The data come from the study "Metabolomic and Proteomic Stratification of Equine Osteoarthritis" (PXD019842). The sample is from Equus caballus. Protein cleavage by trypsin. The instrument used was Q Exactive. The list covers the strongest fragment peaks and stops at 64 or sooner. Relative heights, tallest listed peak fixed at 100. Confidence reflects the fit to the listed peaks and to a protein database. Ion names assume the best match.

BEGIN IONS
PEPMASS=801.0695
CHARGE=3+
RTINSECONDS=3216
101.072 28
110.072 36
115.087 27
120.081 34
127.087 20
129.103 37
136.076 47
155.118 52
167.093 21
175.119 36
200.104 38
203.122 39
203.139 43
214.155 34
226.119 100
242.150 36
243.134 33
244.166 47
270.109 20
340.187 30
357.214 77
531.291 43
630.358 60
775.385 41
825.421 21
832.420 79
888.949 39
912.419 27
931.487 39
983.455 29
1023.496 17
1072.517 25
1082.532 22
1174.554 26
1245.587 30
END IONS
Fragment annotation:
- y1, 175.119
- y5, 531.291
- y6, 630.358
- y8, 832.420
- y9, 931.487
- b6, 775.385
- b9, 1072.517
- int. LEP, 340.187
- Q immonium, 101.072
- H immonium, 110.072
- F immonium, 120.081
Best hit: FTFHLEPEAQAAQVSDVPATSR (prob. 0.90)
Modified residues: none; Share of listed intensity explained: 34%; Bonds covered: 7 of 21; Protein: Coiled-coil domain-containing protein 22 (CCDC22, A0A9L0RIZ7); Position in protein: 371-392; Residues the ladder does not order: F1-E6, P7-A9, Q10-Q13, S15-D16, P18-S21